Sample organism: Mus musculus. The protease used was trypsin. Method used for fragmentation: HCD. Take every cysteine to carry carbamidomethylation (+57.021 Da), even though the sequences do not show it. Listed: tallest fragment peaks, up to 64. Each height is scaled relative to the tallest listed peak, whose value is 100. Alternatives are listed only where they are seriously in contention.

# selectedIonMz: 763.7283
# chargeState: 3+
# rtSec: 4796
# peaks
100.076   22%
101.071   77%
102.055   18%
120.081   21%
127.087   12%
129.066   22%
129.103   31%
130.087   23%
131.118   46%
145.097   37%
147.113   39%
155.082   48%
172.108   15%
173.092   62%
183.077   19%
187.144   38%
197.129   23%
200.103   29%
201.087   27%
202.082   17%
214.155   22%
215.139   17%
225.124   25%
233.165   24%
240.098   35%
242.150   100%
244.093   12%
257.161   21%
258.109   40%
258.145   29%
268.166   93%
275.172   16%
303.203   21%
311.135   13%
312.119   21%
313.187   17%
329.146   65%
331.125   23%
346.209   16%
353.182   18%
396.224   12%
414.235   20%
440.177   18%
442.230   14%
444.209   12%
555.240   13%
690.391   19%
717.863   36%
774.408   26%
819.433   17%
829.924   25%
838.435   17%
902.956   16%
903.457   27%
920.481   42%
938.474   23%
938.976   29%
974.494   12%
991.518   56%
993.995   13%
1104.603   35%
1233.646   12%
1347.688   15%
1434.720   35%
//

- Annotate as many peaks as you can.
  y1 +K at 147.113; y2 +Q at 275.172; y3 +A at 346.209; y6 +RST at 690.391; y7 +E at 819.433; y8 +T at 920.481; y9 +A at 991.518; y10 +L at 1104.603; y11 +E at 1233.646; y12 +N at 1347.688; y13 +S at 1434.720; y13++ at 717.863; y14++ +L at 774.408; y15++ +Q at 838.435; y16++ +E at 902.956; y17++ +A at 938.474; b2 +AT at 173.092; b4 +LQ at 414.235; y1-H2O at 129.103; y1-NH3 at 130.087; y2-H2O at 257.161; y2-NH3 at 258.145; y8-NH3 at 903.457; y9-NH3 at 974.494; y15-NH3++ at 829.924; y18-NH3++ at 993.995; b2-H2O at 155.082; b3-H2O at 268.166; b4-H2O at 396.224; a2 at 145.097; internal-QA-CO at 172.108; internal-AE-H2O at 183.077; internal-TL-CO at 187.144; internal-TL-H2O at 197.129; internal-QA at 200.103; internal-AE at 201.087; internal-SN at 202.082; internal-LQ-CO at 214.155; internal-TL at 215.139; internal-EQ-H2O at 240.098; internal-LQ at 242.150; internal-NE at 244.093; internal-EQ at 258.109; internal-QAE-H2O at 311.135; internal-LQA at 313.187; internal-QAE at 329.146; internal-SNE at 331.125; internal-LQAE at 442.230; internal-LSNE at 444.209; imm(Q) at 101.071; imm(E) at 102.055; y17++ iso1 at 938.976

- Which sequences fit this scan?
  1) ATLQAEQLSNELATERSTAQK (very high)